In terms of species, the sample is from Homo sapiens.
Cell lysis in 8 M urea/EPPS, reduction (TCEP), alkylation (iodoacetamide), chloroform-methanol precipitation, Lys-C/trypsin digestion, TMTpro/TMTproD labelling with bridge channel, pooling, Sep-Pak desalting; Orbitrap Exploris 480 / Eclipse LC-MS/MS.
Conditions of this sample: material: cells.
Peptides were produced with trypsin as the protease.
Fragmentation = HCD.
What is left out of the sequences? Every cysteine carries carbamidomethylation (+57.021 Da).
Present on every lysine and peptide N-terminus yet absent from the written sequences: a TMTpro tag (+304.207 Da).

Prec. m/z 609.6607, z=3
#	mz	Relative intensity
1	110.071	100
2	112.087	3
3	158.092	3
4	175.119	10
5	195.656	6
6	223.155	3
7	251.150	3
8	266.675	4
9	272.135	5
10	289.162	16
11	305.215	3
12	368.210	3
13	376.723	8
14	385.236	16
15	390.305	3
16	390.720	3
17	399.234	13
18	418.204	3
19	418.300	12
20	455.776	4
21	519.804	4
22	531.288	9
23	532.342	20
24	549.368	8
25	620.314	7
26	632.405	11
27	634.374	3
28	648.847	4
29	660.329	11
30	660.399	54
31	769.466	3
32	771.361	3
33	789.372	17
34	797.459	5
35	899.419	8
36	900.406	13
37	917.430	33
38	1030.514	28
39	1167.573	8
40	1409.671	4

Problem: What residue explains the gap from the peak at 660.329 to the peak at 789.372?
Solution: The interval measures 129.043 and matches glutamate (E), residue mass 129.043.

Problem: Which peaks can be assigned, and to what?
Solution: 175.119 is y_1 +R, 289.162 is y_2 +N, 418.204 is y_3 +E, 531.288 is y_4 +L, 660.329 is y_5 +E, 789.372 is y_6 +E, 917.430 is y_7 +Q, 1030.514 is y_8 +L, 1167.573 is y_9 +H, 1409.671 is y_11 +NQ, 418.300 is b_1 +I, 532.342 is b_2 +N, 660.399 is b_3 +Q, 797.459 is b_4 +H, 399.234 is b_4++, 455.776 is b_5++ +L, 519.804 is b_6++ +Q, 648.847 is b_8++ +EE, 158.092 is y_1-NH3, 272.135 is y_2-NH3, 771.361 is y_6-H2O, 899.419 is y_7-H2O, 900.406 is y_7-NH3, 390.720 is b_4-NH3++, 390.305 is a_1, 632.405 is a_3, 769.466 is a_4, 223.155 is int(HL-CO), 251.150 is int(HL), 110.071 is Imm-H, 112.087 is Imm-R-NH3, 305.215 is whole tag

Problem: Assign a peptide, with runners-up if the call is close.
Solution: INQHLQEELENR, 99%